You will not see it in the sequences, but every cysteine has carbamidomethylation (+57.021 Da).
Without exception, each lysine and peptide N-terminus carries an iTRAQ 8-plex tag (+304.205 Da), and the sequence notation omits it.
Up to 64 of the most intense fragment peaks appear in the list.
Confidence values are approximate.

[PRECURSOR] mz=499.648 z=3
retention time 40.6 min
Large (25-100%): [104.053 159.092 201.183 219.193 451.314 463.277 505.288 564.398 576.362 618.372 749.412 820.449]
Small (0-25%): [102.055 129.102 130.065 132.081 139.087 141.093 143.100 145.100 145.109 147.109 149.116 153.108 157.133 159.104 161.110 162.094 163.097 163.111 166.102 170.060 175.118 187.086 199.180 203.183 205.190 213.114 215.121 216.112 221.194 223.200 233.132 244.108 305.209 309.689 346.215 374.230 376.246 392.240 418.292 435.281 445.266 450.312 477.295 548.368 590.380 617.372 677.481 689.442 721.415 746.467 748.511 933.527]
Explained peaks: 451.314: y1 +K; 564.398: y2 +L; 677.481: y3 +I; 748.511: y4 +A; 376.246: b1 +A; 505.288: b2 +E; 618.372: b3 +L; 749.412: b4 +M; 820.449: b5 +A; 933.527: b6 +I; 477.295: a2; 590.380: a3; 721.415: a4; 102.055: imm. E; 104.053: imm. M; 305.209: intact tag
Putative peptide: AELMAILK - 0.99
Modified residues: only the fixed ones
Chemical formula: C54[13C]14H121N15[15N]2O17S
Share of listed intensity explained: 46%
Bonds covered: 7 of 7
Stretches of unproven order: none

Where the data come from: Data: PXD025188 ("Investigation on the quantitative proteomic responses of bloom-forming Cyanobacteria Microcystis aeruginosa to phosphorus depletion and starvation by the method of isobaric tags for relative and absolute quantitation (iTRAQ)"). The biological source of the sample is Microcystis aeruginosa. Experimental condition: strain: FACHB-905; material: cells; medium: BG-11 with varied phosphorus; time: 7 days; mixed conditions: phosphorus 5.4 mg/L (2 replicates), 0.054 mg/L (3 replicates), 0 mg/L (3 replicates); fraction: SCX fraction 7. The proteins had been digested by trypsin. Spectra were acquired by HCD fragmentation; the instrument was Q Exactive HF.